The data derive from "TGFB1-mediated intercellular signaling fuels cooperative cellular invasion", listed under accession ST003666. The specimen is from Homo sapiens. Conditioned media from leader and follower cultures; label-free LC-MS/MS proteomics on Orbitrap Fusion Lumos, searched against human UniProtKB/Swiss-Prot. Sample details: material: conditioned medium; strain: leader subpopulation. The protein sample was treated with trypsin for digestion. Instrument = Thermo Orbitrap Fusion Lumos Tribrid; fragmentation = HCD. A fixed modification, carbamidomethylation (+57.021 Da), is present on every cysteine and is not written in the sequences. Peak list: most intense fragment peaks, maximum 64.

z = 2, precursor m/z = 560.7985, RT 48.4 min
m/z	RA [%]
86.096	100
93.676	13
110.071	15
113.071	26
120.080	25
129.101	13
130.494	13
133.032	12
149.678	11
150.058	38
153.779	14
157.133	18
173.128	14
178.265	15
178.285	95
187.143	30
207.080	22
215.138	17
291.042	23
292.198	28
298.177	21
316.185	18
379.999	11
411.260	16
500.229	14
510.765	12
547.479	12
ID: TLTIVDTGIGM
Confidence: very low
Not ruled out: TLTLVDTGIGM (very low)
Precursor neutral mass: 1119.582 Da
Identified fragments (top candidate):
86.096	Imm-L/I
150.058	y1
187.143	a2
207.080	y2
298.177	b3-H2O
316.185	b3
215.138	b2
411.260	b4-H2O